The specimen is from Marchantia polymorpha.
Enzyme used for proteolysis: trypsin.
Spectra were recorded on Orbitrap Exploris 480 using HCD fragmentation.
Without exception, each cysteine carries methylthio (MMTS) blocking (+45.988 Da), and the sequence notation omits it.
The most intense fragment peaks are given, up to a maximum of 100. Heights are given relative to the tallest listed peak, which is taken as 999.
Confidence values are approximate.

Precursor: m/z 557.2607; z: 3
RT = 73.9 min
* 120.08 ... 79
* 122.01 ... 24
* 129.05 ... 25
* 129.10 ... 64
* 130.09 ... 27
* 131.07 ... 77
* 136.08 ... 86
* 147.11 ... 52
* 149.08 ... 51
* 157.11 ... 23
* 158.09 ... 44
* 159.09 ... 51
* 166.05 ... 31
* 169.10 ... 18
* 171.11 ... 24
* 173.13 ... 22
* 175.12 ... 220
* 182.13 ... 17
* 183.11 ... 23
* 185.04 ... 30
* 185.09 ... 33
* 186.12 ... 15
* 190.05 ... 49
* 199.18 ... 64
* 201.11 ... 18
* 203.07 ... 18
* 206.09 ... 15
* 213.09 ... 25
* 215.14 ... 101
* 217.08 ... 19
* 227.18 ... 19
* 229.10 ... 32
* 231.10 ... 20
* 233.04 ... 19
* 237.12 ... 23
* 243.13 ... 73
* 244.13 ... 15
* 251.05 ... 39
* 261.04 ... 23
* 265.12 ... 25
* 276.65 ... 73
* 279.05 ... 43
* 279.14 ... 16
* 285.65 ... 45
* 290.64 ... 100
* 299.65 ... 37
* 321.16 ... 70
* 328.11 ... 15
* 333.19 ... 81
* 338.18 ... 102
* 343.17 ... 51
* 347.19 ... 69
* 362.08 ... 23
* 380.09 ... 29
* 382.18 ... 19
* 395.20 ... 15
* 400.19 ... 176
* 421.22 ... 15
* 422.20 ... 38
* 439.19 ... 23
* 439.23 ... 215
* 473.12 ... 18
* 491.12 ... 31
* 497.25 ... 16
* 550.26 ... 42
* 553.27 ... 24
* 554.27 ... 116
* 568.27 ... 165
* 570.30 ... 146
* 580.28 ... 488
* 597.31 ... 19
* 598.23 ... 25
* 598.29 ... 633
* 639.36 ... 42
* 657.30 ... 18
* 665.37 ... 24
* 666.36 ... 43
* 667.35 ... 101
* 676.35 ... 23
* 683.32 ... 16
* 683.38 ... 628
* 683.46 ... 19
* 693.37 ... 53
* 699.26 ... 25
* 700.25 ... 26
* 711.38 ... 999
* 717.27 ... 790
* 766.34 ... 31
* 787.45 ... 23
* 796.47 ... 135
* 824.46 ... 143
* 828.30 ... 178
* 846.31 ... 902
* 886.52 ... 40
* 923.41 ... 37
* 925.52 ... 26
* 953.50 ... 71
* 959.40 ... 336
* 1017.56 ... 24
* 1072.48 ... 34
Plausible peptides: {"RGEGPTLIECETYR": "99%"}
Modifications: only the fixed ones
Molecular formula: C69H112N20O24S2
Bond coverage: 11 of 13
Species: Marchantia polymorpha
Order not shown by the fragments: R1-E3
Peak annotations: 136.08 (imm(Y)); 157.11 (y1-H2O); 158.09 (y1-NH3); 175.12 (y1); 199.18 (int LI-CO); 213.09 (int ET-H2O); 215.14 (int TL); 227.18 (int LI); 231.10 (int ET); 237.12 (int TY-CO); 243.13 (int IE); 251.05 (int EC-CO); 261.04 (int EC-H2O); 265.12 (int TY); 279.05 (int EC); 290.64 (b6-H2O²⁺); 299.65 (b6²⁺); 321.16 (y2-NH3); 338.18 (y2); 343.17 (b3); 347.19 (b7-H2O²⁺); 362.08 (int CET-H2O); 380.09 (int CET); 382.18 (b4-H2O); 400.19 (b4); 421.22 (y3-H2O); 422.20 (y3-NH3); 439.23 (y3); 497.25 (b5); 550.26 (y4-H2O); 568.27 (y4); 570.30 (a6); 580.28 (b6-H2O); 598.29 (b6); 683.38 (a7); 693.37 (b7-H2O); 699.26 (y5-H2O); 700.25 (y5-NH3); 711.38 (b7); 717.27 (y5); 796.47 (a8); 824.46 (b8); 828.30 (y6-H2O); 846.31 (y6); 953.50 (b9); 959.40 (y7); 1072.48 (y8)